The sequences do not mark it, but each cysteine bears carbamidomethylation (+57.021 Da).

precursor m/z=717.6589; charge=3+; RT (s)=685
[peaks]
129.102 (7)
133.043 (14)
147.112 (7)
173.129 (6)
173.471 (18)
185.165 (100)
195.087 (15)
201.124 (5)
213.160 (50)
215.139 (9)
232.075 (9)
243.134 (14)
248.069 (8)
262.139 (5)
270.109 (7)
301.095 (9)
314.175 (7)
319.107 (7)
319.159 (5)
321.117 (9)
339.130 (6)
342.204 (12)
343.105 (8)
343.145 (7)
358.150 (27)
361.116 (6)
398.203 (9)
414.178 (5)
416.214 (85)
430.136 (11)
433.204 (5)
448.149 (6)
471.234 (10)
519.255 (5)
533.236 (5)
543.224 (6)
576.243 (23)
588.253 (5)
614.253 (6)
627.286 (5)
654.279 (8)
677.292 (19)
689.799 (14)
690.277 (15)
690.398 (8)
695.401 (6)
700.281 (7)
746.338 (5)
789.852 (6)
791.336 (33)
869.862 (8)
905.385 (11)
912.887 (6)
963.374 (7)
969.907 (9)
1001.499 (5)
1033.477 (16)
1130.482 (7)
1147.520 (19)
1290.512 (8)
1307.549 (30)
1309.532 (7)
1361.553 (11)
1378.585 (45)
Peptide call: VLEACSIACNK[GG]NTCPGDK
Reliability: secure, 99%
Not ruled out: none close
Elemental formula: C85H143N27O32S3
Calculated monoisotopic mass: 2149.9555 Da
Precursor error: -0.3 ppm
Protein match: Serine hydroxymethyltransferase, cytosolic (Shmt1, P50431)
Precursor neutral mass: 2149.955 Da
Fragment ions: 185.165 a2; 416.214 y4; 213.160 b2; 1378.585 y11; 791.336 y7; 1307.549 y10; 576.243 y5; 1147.520 y9; 677.292 y6; 1033.477 y8; 133.043 C(cam) immonium; 243.134 int(LE); 689.799 y11^2; 342.204 b3; 430.136 int(CPGD); 905.385 y15^2; 1361.553 y11-NH3; 471.234 int(NK[GG]N); 398.203 y4-H2O; 969.907 y16^2; 301.095 int(ACS-H2O); 232.075 int(AC); 215.139 int(LE-CO); 343.105 int(EAC-H2O); 248.069 int(CS); 654.279 y10^2; 1290.512 y10-NH3; 869.862 y14^2; 270.109 int(PGD); 1130.482 y9-NH3; 319.107 int(ACS); 129.102 y1-H2O; 147.112 y1; 361.116 int(EAC); 789.852 y13^2; 173.129 int(SI-CO); 448.149 int(EACS); 319.159 y3; 201.124 int(SI); 262.139 y2; 588.253 int(ACNK[GG]); 746.338 y12^2

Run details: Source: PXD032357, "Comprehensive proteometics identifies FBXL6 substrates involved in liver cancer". Species of origin: Mus musculus. Peptides were produced with trypsin as the protease. Fragmentation was carried out by HCD, with Orbitrap Fusion as the instrument.